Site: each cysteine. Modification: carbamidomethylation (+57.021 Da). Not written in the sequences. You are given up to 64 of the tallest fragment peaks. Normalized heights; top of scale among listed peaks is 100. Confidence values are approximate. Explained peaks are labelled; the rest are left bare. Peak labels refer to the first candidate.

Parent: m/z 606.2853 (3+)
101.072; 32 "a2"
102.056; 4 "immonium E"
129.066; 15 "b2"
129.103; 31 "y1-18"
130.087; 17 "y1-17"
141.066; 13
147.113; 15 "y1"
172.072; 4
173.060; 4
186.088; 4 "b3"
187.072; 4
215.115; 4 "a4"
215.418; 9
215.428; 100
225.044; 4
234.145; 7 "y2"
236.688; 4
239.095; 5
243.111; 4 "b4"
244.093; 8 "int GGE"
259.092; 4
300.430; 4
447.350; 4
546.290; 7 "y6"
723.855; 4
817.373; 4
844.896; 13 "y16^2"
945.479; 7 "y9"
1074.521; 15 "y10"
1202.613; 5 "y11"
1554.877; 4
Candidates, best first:
  GAGGEENKENERPSAGSK (confidence 99%)
Molecular formula: C71H117N25O31 | Theoretical neutral mass: 1815.8347 Da | Mass error: -0.4 ppm | Bonds covered: 9 of 17 | From protein: Signal recognition particle subunit SRP68 (SRP68, Q9UHB9) | Residues: 32-49 | Precursor neutral mass: 1815.834 Da | Stretches of unproven order: G1-A2, E5-N7, N10-R12, P13-G16

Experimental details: Conditions of this sample: material: SDS-PAGE gel band of immunoprecipitate; treatment: immunoprecipitation with monoclonal antibody; extract: antibody pull-down, in-gel digest. Protein cleavage by trypsin. Precursor fragmentation: HCD.